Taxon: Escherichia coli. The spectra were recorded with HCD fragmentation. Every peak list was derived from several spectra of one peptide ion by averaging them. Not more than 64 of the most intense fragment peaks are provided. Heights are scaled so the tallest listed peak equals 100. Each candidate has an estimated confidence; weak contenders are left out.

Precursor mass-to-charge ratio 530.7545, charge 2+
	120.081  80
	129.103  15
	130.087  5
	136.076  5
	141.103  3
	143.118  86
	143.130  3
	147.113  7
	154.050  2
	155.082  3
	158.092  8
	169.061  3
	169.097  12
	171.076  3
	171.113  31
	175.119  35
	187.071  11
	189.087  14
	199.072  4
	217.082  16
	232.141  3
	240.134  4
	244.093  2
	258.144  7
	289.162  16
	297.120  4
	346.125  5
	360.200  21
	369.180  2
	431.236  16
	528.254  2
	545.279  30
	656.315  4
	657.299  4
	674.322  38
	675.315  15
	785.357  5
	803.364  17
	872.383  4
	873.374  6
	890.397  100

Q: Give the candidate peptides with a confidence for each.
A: AVSEENAAGGR
ID confidence: confident

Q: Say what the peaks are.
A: 143.12 -> a2; 158.09 -> y1-NH3; 171.11 -> b2; 175.12 -> y1; 189.09 -> internal SE-CO; 199.07 -> internal SE-H2O; 217.08 -> internal SE; 232.14 -> y2; 240.13 -> b3-H2O; 244.09 -> internal EN; 258.14 -> b3; 289.16 -> y3; 346.13 -> internal SEE; 360.20 -> y4; 369.18 -> b4-H2O; 431.24 -> y5; 528.25 -> y6-NH3; 545.28 -> y6; 656.32 -> y7-H2O; 657.30 -> y7-NH3; 674.32 -> y7; 675.32 -> y7 isotope; 785.36 -> y8-H2O; 803.36 -> y8; 872.38 -> y9-H2O; 873.37 -> y9-NH3; 890.40 -> y9

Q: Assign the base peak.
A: Peak m/z 890.397 -> y9: the last 9 residues (SEENAAGGR), charge 1+.

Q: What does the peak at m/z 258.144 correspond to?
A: At m/z 258.144: b3, corresponding to the first 3 residues (AVS), charge 1+.